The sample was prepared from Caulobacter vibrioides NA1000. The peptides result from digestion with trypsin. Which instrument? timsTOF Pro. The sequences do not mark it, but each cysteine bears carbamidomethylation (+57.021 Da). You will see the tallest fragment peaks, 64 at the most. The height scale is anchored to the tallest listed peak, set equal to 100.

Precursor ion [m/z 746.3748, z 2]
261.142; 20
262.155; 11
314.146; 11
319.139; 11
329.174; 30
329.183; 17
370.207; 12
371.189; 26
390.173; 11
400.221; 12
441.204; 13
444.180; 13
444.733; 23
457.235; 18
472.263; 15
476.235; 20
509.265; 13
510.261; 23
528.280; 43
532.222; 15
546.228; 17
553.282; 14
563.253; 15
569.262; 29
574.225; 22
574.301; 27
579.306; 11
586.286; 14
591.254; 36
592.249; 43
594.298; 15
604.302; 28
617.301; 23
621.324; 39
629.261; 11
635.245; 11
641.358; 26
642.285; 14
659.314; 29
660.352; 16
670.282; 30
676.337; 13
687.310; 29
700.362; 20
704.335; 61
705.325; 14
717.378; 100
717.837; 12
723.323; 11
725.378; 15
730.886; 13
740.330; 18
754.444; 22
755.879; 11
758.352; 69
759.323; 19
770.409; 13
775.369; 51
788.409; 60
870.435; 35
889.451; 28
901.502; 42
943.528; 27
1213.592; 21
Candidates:
1. SNQNFLALQSQLE	99%
PTMs: none; Molecular formula: C64H102N18O23; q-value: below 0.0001; Protein match: LemA protein (CCNA_03568, A0A0H3CDF3); Location: 132-144; Measured neutral mass: 1490.735 Da; Termini: one end was not made by the enzyme
Fragment annotation:
261.142; 20 (y2)
262.155; 11 (?)
314.146; 11 (?)
319.139; 11 (?)
329.174; 30 (?)
329.183; 17 (int(LQS))
370.207; 12 (?)
371.189; 26 (y3-18)
390.173; 11 (?)
400.221; 12 (int(ALQS))
441.204; 13 (?)
444.180; 13 (b4)
444.733; 23 (?)
457.235; 18 (?)
472.263; 15 (?)
476.235; 20 (y4)
509.265; 13 (?)
510.261; 23 (?)
528.280; 43 (?)
532.222; 15 (?)
546.228; 17 (?)
553.282; 14 (?)
563.253; 15 (a5)
569.262; 29 (?)
574.225; 22 (b5-17)
574.301; 27 (?)
579.306; 11 (?)
586.286; 14 (y5-18)
591.254; 36 (b5)
592.249; 43 (?)
594.298; 15 (?)
604.302; 28 (y5)
617.301; 23 (?)
621.324; 39 (?)
629.261; 11 (?)
635.245; 11 (?)
641.358; 26 (?)
642.285; 14 (?)
659.314; 29 (?)
660.352; 16 (?)
670.282; 30 (?)
676.337; 13 (a6)
687.310; 29 (b6-17)
700.362; 20 (y6-17)
704.335; 61 (b6)
705.325; 14 (?)
717.378; 100 (y6)
717.837; 12 (?)
723.323; 11 (?)
725.378; 15 (?)
730.886; 13 (?)
740.330; 18 (?)
754.444; 22 (?)
755.879; 11 (?)
758.352; 69 (b7-17)
759.323; 19 (?)
770.409; 13 (y7-18)
775.369; 51 (b7)
788.409; 60 (y7)
870.435; 35 (b8-18)
889.451; 28 (?)
901.502; 42 (y8)
943.528; 27 (?)
1213.592; 21 (b11-18)